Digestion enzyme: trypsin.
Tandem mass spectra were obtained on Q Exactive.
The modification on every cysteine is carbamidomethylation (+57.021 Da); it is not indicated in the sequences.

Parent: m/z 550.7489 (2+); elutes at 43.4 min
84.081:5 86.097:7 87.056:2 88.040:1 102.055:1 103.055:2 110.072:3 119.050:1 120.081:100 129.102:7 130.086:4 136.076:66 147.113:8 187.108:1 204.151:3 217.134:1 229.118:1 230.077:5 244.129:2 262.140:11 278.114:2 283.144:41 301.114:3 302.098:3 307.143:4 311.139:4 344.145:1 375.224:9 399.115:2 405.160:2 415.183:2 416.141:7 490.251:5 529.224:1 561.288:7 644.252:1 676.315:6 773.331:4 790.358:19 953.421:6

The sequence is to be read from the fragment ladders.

Given a precursor m/z of 550.7489 and a charge of 2+, the neutral mass equals 1099.483 Da.

Stepping through the y ions from the C-terminus, beginning from water plus a proton (19.018):
y1 147.113: +128.095 = K
y2 262.140: +115.027 = D
y3 375.224: +113.084 = L/I
y4 490.251: +115.027 = D
y5 561.288: +71.037 = A
y6 676.315: +115.027 = D
y7 790.358: +114.043 = N
y8 953.421: +163.063 = Y
Difference between MH+ and the last y ion: 147.07 = F

The matched peptide reads FYNDADLDK and has a calculated mass of 1099.482 Da. The ladders do not distinguish L from I.

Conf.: 99%
Interpreted peaks:
- imm. K-NH3, 84.081
- imm. L/I, 86.097
- imm. N, 87.056
- imm. D, 88.040
- imm. F, 120.081
- y1-H2O, 129.102
- y1-NH3, 130.086
- imm. Y, 136.076
- y1, 147.113
- int. DL, 229.118
- int. ND, 230.077
- y2-H2O, 244.129
- y2, 262.140
- int. YN, 278.114
- a2, 283.144
- int. NDA, 301.114
- int. DAD, 302.098
- b2, 311.139
- int. DLD, 344.145
- y3, 375.224
- int. DADL, 415.183
- int. NDAD, 416.141
- y4, 490.251
- y5, 561.288
- y6, 676.315
- y7-NH3, 773.331
- y7, 790.358
- y8, 953.421